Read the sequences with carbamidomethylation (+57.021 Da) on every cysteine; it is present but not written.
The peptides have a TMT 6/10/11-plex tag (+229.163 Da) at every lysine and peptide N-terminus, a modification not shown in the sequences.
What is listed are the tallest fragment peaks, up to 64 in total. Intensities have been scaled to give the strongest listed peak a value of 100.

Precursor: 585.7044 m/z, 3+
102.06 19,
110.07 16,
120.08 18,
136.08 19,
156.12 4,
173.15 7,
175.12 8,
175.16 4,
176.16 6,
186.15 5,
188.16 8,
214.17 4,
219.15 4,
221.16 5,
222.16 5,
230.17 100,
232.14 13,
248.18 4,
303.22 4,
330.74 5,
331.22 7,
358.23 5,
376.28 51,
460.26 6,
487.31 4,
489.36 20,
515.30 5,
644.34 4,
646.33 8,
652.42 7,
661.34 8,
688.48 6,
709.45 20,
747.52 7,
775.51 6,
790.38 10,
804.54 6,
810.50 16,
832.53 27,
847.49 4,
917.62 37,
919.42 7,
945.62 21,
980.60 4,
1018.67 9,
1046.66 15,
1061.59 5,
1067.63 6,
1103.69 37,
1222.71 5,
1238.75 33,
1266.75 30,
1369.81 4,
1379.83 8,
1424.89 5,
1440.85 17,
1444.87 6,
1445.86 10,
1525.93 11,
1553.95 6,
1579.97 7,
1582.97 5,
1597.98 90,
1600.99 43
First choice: TKSGLTGYIK
Estimated confidence: 99%
Modifications: only the fixed ones
Elemental formula: C72[13C]12H142N15[15N]3O21
Theoretical neutral mass: 1754.0911 Da
Precursor error: +0.2 ppm
Bond coverage: 9 of 9
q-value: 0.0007
Protein: Signal recognition particle subunit SRP68 (SRP68, Q9UHB9)
Protein positions: 611-620
Precursor neutral mass: 1754.091 Da
Annotated peaks:
102.06 19 "?",
110.07 16 "?",
120.08 18 "?",
136.08 19 "imm. Y",
156.12 4 "?",
173.15 7 "?",
175.12 8 "?",
175.16 4 "?",
176.16 6 "?",
186.15 5 "?",
188.16 8 "?",
214.17 4 "?",
219.15 4 "?",
221.16 5 "?",
222.16 5 "?",
230.17 100 "intact tag",
232.14 13 "?",
248.18 4 "?",
303.22 4 "a1",
330.74 5 "?",
331.22 7 "b1",
358.23 5 "?",
376.28 51 "y1",
460.26 6 "?",
487.31 4 "?",
489.36 20 "y2",
515.30 5 "?",
644.34 4 "?",
646.33 8 "?",
652.42 7 "y3",
661.34 8 "?",
688.48 6 "b2",
709.45 20 "y4",
747.52 7 "a3",
775.51 6 "b3",
790.38 10 "?",
804.54 6 "a4",
810.50 16 "y5",
832.53 27 "b4",
847.49 4 "?",
917.62 37 "a5",
919.42 7 "?",
945.62 21 "b5",
980.60 4 "y7",
1018.67 9 "a6",
1046.66 15 "b6",
1061.59 5 "?",
1067.63 6 "y8",
1103.69 37 "b7",
1222.71 5 "?",
1238.75 33 "a8",
1266.75 30 "b8",
1369.81 4 "?",
1379.83 8 "b9",
1424.89 5 "y9",
1440.85 17 "?",
1444.87 6 "?",
1445.86 10 "?",
1525.93 11 "?",
1553.95 6 "?",
1579.97 7 "?",
1582.97 5 "?",
1597.98 90 "?",
1600.99 43 "?"

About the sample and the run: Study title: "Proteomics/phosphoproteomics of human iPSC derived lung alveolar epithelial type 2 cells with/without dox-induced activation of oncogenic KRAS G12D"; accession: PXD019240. organism=Homo sapiens. Digest: trypsin. Instrument | Q Exactive HF-X. The software merged each recognised isotope cluster into one peak at charge 1.